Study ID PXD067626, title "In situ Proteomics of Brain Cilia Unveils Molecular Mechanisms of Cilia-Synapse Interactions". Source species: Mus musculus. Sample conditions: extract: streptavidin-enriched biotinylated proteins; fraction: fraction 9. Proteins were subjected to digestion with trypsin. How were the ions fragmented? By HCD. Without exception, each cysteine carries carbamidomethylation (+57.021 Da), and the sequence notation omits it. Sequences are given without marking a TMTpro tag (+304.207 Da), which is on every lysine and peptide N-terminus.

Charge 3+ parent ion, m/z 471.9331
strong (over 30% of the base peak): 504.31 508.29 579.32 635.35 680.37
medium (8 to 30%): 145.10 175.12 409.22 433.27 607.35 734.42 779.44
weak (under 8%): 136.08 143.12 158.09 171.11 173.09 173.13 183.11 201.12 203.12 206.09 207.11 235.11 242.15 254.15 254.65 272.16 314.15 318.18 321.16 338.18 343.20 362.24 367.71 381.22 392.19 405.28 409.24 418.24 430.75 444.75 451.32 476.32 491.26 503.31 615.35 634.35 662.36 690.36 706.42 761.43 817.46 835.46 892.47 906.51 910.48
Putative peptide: GAAMVTAVAYR
Confidence in the match: very strong, 99%
Formula: C56[13C]7H105N15[15N]2O17S
Precursor mass error: +0.3 ppm
Bond coverage: 10 of 10
Precursor neutral mass: 1412.777 Da
Residues whose order the peaks leave open: none
Annotation: 136.08 = Imm-Y, 143.12 = int AV-28, 145.10 = int TA-28, 158.09 = y(1)-17, 171.11 = int AV, 173.09 = int TA, 173.13 = int VT-28, 175.12 = y(1), 183.11 = int VT-18, 201.12 = int VT, 207.11 = int AY-28, 235.11 = int AY, 242.15 = int AVA, 254.15 = int VTA-18, 254.65 = y(4)(2+), 272.16 = int VTA, 321.16 = y(2)-17, 338.18 = y(2), 343.20 = int TAVA, 362.24 = b(1), 381.22 = y(7)-18(2+), 392.19 = y(3)-17, 405.28 = a(2), 409.22 = y(3), 433.27 = b(2), 476.32 = a(3), 491.26 = y(9)(2+), 504.31 = b(3), 508.29 = y(4), 579.32 = y(5), 607.35 = a(4), 635.35 = b(4), 662.36 = y(6)-18, 680.37 = y(6), 706.42 = a(5), 734.42 = b(5), 761.43 = y(7)-18, 779.44 = y(7), 817.46 = b(6)-18, 835.46 = b(6), 892.47 = y(8)-18, 906.51 = b(7), 910.48 = y(8)